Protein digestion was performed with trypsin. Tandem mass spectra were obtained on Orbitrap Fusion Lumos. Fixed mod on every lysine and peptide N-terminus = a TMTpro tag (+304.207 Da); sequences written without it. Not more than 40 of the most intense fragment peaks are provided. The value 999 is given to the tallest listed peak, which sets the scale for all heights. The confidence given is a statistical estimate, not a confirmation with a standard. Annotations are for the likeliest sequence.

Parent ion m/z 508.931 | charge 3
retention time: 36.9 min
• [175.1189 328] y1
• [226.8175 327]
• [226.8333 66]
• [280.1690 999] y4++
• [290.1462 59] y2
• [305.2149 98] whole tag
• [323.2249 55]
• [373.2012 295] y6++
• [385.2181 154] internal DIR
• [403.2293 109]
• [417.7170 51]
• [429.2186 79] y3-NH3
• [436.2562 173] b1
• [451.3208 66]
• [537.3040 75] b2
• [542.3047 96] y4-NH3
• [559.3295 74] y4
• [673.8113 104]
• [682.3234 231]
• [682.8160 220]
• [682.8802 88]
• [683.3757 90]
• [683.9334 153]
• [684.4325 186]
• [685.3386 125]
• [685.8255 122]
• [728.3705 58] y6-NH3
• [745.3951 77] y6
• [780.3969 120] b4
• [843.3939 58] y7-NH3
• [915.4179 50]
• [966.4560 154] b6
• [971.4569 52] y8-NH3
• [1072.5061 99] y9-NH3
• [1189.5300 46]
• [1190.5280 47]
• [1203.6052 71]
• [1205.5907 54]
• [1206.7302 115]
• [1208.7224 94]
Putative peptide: MTQDADIRDR
Confidence in the match: 0.99
Other possibilities: none found
Mods: only the fixed ones | Calculated mass: 1523.7687 Da | Intensity explained: 55% | Backbone bonds with an ion: 6 of 9 | Taxon: Bdellovibrio bacteriovorus | Observed mass: 1523.771 Da | Peptide ends: one end was not made by the enzyme | Order taken from the database: Q3-D4, A5-D6, I7-R8